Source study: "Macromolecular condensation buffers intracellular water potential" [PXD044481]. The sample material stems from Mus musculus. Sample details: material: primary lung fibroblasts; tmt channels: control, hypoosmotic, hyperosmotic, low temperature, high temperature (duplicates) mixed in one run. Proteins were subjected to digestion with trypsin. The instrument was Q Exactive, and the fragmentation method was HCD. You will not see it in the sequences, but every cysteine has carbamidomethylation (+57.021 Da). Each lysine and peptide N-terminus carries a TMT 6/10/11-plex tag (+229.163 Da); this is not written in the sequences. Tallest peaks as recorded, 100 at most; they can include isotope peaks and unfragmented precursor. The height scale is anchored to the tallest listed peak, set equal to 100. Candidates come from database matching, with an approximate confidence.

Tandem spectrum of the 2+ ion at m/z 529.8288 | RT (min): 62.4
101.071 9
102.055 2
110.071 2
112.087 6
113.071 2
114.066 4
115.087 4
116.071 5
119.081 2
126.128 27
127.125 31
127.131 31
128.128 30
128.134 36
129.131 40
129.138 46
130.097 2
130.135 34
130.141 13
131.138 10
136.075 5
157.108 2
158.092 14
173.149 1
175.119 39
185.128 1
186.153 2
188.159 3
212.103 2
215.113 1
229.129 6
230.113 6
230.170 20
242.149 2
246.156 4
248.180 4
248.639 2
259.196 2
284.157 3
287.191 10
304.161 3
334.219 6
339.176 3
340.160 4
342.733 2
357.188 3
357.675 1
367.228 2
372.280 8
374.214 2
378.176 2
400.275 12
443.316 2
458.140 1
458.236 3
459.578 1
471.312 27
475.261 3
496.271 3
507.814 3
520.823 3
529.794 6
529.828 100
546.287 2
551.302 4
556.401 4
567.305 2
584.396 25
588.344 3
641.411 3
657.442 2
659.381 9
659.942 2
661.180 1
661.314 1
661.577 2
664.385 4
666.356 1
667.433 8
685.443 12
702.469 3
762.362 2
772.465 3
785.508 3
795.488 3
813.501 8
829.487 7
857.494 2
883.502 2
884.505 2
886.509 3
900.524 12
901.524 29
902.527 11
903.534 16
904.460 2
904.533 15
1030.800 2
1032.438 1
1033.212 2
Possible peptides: {"GIALTQAR": "99%"}
Mods: only the fixed ones
Elemental formula: C43[13C]4H84N13[15N]O13
Calculated mass: 1057.6447 Da
Mass error: -1.5 ppm
Intensity explained: 75%
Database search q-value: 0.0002
Measured neutral mass: 1057.643 Da
Residues the ladder does not order: none
Ion assignments: 101.071 [Q immonium] | 112.087 [R-NH3 immonium] | 126.128 [tag reporter] | 127.125 [tag reporter] | 127.131 [tag reporter] | 128.128 [tag reporter] | 128.134 [tag reporter] | 129.131 [tag reporter] | 129.138 [tag reporter] | 130.135 [tag reporter] | 130.141 [tag reporter] | 131.138 [tag reporter] | 157.108 [y1-H2O] | 158.092 [y1-NH3] | 175.119 [y1] | 185.128 [internal-IA] | 212.103 [internal-TQ-H2O] | 229.129 [y2-NH3] | 230.113 [internal-TQ] | 230.170 [cleaved tag] | 246.156 [y2] | 259.196 [a1] | 287.191 [b1] | 357.188 [y3-NH3] | 372.280 [a2] | 374.214 [y3] | 400.275 [b2] | 443.316 [a3] | 458.236 [y4-NH3] | 471.312 [b3] | 475.261 [y4] | 520.823 [parent-H2O²⁺] | 529.828 [parent²⁺] | 556.401 [a4] | 584.396 [b4] | 588.344 [y5] | 659.381 [y6] | 667.433 [b5-H2O] | 685.443 [b5] | 772.465 [y7] | 785.508 [a6] | 795.488 [b6-H2O] | 813.501 [b6]
Probably co-isolated: HEAM(+15.99)ITDLEER/3 at m/z 530.27, with 304.161 [y2] | 496.271 [b2] | 546.287 [y4] | 567.305 [b3] | 661.314 [y5] | 762.362 [y6]